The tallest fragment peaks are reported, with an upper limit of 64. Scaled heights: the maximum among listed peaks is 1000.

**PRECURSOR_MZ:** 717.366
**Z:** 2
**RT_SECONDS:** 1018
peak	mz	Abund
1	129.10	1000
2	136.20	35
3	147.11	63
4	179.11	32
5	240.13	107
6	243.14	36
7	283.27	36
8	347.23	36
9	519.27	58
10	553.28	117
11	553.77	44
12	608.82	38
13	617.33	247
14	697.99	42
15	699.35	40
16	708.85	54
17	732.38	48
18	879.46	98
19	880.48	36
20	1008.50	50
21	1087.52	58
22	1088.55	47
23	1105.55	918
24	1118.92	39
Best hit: AEKPEFNVGDTVK [99%]
PTMs: none
Elemental formula: C63H100N16O22
Matched intensity: 85%
Bonds covered: 8 of 12
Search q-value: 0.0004
Source protein: Large ribosomal subunit protein bL19 (rplS, A0A4P9CCZ9)
Protein positions: 14-26
Protein's organism: Eubacterium maltosivorans
Observed mass: 1432.717 Da
Stretches of unproven order: A1-E2, N7-V8, G9-D10, T11-V12
Peak annotations:
129.10: y1-H2O
147.11: y1
347.23: y3
519.27: y5
553.28: y10++
608.82: y11-NH3++
617.33: y11++
708.85: precursor-NH3++
732.38: y7
879.46: y8
1008.50: y9
1087.52: b10
1105.55: y10

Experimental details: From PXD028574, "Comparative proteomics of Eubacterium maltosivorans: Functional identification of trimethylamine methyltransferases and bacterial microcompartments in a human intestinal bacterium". organism=Eubacterium maltosivorans. The sample: material: cells; medium: basal medium with 2.5 g/L peptone and 2.5 g/L yeast extract; time: late exponential phase. Protein digestion was performed with trypsin. Instrument: Orbitrap Exploris 480; fragmentation: HCD.